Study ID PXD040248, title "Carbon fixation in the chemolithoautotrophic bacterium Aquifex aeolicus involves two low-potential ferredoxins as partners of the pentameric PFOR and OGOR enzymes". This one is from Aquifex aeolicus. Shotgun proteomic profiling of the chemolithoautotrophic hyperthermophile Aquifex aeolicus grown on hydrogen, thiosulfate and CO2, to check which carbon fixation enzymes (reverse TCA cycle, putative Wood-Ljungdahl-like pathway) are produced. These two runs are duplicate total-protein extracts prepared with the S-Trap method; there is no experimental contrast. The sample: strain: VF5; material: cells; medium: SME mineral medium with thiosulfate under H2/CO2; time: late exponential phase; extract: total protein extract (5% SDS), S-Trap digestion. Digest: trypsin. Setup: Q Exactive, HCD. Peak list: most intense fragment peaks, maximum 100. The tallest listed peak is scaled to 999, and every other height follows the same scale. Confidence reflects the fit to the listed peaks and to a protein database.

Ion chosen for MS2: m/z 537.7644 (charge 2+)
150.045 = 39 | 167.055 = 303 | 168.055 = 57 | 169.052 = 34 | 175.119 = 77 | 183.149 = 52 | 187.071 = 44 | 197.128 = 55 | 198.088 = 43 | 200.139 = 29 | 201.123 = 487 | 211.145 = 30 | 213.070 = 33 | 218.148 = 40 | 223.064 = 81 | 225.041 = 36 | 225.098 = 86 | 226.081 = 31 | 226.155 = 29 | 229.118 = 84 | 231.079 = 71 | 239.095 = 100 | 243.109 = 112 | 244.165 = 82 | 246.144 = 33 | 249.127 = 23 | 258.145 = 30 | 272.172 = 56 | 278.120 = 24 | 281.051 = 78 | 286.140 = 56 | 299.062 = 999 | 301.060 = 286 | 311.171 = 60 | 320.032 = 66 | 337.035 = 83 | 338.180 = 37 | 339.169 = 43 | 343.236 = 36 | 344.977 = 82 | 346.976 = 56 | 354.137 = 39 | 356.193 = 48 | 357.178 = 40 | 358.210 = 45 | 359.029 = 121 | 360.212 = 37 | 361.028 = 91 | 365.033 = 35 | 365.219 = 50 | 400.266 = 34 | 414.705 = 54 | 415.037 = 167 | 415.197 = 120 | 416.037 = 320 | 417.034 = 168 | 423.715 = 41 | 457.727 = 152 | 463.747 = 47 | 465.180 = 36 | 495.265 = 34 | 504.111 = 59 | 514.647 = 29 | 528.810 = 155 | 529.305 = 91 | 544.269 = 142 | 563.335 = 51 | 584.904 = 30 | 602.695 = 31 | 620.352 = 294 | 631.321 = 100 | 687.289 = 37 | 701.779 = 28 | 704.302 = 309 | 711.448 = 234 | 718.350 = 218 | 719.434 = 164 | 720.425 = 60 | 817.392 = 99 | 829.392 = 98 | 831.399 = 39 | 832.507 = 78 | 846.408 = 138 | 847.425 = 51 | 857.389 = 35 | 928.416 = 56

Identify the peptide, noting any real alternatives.
DLQSHEFAK [secure]

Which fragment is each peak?
* 218.148 = y2 +AK
* 365.219 = y3 +F
* 631.321 = y5 +HE
* 718.350 = y6 +S
* 846.408 = y7 +Q
* 423.715 = y7(2+)
* 229.118 = b2 +DL
* 357.178 = b3 +Q
* 857.389 = b7
* 928.416 = b8 +A
* 200.139 = y2-H2O
* 829.392 = y7-NH3
* 414.705 = y7-H2O(2+)
* 415.197 = y7-NH3(2+)
* 339.169 = b3-H2O
* 201.123 = a2

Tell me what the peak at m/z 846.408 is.
mz=846.408; ion=y7; description=the last 7 residues (QSHEFAK), charge 1+

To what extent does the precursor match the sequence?
Compared with the calculated m/z (537.7644), the error amounts to +0.1 ppm.

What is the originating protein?
Cation efflux system (AcrB/AcrD/AcrF family) (acrD1, O66916), residues 656 to 664.